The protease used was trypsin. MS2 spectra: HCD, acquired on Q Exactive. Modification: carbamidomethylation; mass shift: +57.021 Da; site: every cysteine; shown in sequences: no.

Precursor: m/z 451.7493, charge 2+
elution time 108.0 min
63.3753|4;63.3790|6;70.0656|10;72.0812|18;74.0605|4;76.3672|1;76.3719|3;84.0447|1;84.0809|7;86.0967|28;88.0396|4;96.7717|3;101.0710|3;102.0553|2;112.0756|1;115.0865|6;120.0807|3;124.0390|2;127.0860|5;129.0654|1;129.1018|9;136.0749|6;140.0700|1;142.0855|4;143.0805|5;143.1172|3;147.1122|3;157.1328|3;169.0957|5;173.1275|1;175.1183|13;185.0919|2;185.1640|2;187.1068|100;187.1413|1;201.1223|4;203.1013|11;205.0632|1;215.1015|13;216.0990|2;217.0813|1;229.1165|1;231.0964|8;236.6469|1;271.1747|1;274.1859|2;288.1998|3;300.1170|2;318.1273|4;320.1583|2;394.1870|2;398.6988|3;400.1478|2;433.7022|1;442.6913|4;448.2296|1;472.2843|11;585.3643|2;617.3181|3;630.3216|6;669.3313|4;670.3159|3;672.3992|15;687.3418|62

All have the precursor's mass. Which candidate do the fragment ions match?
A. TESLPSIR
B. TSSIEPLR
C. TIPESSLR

A: TESLPSIR.

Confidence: firm, 99%
Peak identities: Imm-P 70.0656, a1 74.0605, Imm-E-H2O 84.0447, Imm-L/I 86.0967, Imm-E 102.0553, y1 175.1183, a2 203.1013, b2 231.0964, y4²⁺ 236.6469, y2-NH3 271.1747, y2 288.1998, b3-H2O 300.1170, b3 318.1273, y4 472.2843, y5 585.3643, y6 672.3992